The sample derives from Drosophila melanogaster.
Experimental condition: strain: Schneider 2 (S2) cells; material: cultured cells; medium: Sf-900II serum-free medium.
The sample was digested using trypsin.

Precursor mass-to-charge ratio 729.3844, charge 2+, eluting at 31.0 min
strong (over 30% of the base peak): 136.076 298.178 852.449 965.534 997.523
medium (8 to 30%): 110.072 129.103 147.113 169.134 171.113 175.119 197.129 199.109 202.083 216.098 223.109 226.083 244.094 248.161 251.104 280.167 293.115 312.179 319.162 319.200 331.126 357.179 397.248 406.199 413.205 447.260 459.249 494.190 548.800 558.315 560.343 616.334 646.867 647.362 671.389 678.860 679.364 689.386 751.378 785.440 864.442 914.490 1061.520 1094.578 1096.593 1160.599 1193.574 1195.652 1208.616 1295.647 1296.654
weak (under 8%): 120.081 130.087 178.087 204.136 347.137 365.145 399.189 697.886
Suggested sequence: TPVVM[Oxidation]ENLVFHR (prob. 0.99)
Elemental formula: C65H104N18O18S
Precursor error: +3.1 ppm
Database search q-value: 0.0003
Neutral mass: 1456.754 Da
Order not fixed by the main ion series: N7-L8
Marked peaks: 110.072 is immonium H; 120.081 is immonium F; 171.113 is a2; 175.119 is y1; 199.109 is b2; 280.167 is b3-H2O; 298.178 is b3; 312.179 is y2; 357.179 is ENL internal; 397.248 is b4; 459.249 is y3; 558.315 is y4; 646.867 is y11-CH4SO^2+; 647.362 is y11-CH4SO^2+ isotope; 678.860 is y11^2+; 679.364 is y11^2+ isotope; 785.440 is y6; 914.490 is y7; 997.523 is y8-CH4SO; 1061.520 is y8; 1096.593 is y9-CH4SO; 1160.599 is y9